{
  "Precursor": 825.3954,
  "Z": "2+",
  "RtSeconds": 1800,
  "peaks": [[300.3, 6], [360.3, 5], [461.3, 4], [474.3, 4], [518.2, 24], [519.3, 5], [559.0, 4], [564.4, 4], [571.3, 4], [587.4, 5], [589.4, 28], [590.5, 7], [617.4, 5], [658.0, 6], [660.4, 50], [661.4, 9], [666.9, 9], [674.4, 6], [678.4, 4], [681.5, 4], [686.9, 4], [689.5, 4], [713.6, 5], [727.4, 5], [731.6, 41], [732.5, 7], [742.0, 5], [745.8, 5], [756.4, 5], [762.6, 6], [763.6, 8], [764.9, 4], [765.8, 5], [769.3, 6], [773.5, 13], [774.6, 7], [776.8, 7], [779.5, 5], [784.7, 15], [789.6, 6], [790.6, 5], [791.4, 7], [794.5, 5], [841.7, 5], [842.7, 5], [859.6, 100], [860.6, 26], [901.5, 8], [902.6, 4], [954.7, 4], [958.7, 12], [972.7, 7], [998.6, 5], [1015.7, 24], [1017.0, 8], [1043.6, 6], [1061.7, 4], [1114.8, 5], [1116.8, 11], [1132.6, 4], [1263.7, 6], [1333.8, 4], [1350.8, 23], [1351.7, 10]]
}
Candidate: LE(cam)SM(ox)TGVGAAAAGTGQR
Estimated confidence: likely
Other possibilities: (cam)-LESM(ox)TGVGAAAAGTGQR, unlikely
Peak identities for the first candidate: 859.6 = y10 | 660.4 = y7 | 731.6 = y8 | 589.4 = y6 | 860.6 = y10 13C | 518.2 = y5 | 1015.7 = y12 | 1350.8 = y15 | 773.5 = b7-H2O | 958.7 = y11 | 1116.8 = y13 | 1351.7 = y15 13C | 666.9 = y15-H2O^2+ | 661.4 = y7 13C | 901.5 = b9-H2O | 763.6 = a7 | 732.5 = y8 13C | 774.6 = b7-H2O 13C | 972.7 = b10-H2O | 791.4 = b7 | 590.5 = y6 13C | 1043.6 = b11-H2O | 674.4 = b6-H2O | 1263.7 = y14 | 300.3 = b2 | 1114.8 = b12-H2O | 713.6 = y8-H2O | 360.3 = y3 | 519.3 = y5 13C | 617.4 = b5-H2O | 998.6 = y12-NH3 | 1132.6 = b12 | 461.3 = y4 | 902.6 = b9-H2O 13C | 559.0 = y13^2+ | 1333.8 = y15-NH3 | 1061.7 = b11

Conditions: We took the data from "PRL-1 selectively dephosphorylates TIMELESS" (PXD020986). The sample comes from Drosophila melanogaster. Recorded for this sample: strain: S2; material: cells, immunoprecipitated gel band. The digest was prepared with trypsin. MS2 spectra: CID, acquired on LTQ Orbitrap Elite. Expect fragment mass errors of up to 0.5 m/z.